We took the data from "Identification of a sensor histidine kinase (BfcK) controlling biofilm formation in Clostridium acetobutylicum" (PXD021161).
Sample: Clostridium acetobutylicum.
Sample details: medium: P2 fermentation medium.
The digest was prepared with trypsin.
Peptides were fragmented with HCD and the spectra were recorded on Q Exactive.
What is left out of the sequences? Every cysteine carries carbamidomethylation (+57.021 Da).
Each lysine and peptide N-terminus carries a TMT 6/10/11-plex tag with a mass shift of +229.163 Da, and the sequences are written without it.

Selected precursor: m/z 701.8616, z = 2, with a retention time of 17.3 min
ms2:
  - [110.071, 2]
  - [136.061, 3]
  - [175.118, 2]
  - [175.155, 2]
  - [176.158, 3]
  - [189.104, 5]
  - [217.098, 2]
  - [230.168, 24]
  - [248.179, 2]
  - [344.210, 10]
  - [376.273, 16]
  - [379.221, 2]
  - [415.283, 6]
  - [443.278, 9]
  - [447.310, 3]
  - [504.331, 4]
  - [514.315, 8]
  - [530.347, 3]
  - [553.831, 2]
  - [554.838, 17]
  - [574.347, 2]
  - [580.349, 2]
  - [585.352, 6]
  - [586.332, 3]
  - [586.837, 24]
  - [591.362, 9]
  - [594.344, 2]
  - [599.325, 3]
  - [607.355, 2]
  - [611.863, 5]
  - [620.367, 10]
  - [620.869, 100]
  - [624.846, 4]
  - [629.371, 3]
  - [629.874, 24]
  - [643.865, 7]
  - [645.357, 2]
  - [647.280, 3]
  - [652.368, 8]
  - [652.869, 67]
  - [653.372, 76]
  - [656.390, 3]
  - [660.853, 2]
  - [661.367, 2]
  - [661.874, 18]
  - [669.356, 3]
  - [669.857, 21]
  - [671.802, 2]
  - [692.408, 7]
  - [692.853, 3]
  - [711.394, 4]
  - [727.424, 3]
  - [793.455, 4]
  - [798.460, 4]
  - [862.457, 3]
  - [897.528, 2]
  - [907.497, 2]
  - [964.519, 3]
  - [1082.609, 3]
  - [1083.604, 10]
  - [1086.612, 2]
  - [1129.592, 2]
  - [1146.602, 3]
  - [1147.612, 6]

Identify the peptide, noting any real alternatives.
NVAAGS[Phospho]M[Oxidation]AK (0.99)

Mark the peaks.
* 230.168 = whole tag
* 344.210 = b1
* 376.273 = y1
* 415.283 = a2
* 443.278 = b2
* 447.310 = y2
* 514.315 = b3
* 530.347 = y3-CH4SO
* 585.352 = b4
* 594.344 = y3
* 652.869 = parent-H3PO4++
* 653.372 = parent-H3PO4++ isotope
* 669.857 = parent-CH4SO++
* 692.853 = parent-H2O++
* 711.394 = b6-H3PO4
* 862.457 = y7-H3PO4